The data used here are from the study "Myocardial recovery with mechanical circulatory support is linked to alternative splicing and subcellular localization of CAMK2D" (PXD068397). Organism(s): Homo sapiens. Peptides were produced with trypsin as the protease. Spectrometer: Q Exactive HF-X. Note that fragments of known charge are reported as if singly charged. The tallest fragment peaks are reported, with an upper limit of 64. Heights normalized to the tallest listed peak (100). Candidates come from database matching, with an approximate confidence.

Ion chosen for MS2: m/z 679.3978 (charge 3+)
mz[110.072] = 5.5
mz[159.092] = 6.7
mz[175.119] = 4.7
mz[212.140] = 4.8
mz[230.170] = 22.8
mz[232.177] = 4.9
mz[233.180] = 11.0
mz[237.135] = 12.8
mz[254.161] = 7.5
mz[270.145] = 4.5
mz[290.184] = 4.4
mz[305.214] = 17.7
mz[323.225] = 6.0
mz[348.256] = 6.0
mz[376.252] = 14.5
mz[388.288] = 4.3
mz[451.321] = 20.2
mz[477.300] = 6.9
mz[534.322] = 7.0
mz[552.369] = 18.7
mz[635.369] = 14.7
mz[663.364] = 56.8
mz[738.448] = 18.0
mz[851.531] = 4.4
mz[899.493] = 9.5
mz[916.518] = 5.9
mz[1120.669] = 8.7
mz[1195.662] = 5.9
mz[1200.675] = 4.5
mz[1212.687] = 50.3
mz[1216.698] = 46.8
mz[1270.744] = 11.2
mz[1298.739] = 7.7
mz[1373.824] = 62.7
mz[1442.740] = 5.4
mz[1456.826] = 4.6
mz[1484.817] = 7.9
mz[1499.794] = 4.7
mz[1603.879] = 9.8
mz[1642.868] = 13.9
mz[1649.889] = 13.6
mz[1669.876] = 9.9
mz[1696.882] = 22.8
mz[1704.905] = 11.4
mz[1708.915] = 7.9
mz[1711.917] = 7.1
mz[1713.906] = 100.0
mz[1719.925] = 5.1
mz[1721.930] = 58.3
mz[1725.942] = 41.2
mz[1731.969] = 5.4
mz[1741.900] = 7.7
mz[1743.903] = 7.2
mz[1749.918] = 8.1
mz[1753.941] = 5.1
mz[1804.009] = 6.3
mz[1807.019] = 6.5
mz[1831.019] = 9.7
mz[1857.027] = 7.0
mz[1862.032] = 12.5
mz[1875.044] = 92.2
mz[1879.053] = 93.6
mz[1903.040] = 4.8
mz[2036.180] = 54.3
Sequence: [TMTpro]-ATGEPRPTAIWTK[TMTpro], secure, 99%
Precursor mass error: +0.2 ppm
Backbone bonds with an ion: 9 of 12
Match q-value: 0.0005
Peak labels: y1 451.321, y2 552.369, y3 738.448, y4 851.531, y7 1120.669, y9 1373.824, b1 376.252, b2 477.300, b3 534.322, b4 663.364, b6 916.518, b10 1298.739, b11 1484.817, b6-NH3 899.493, a1 348.256, a4 635.369, a10 1270.744, a11 1456.826, precursor 2036.180, internal PTA 270.145, immonium W 159.092, whole tag 305.214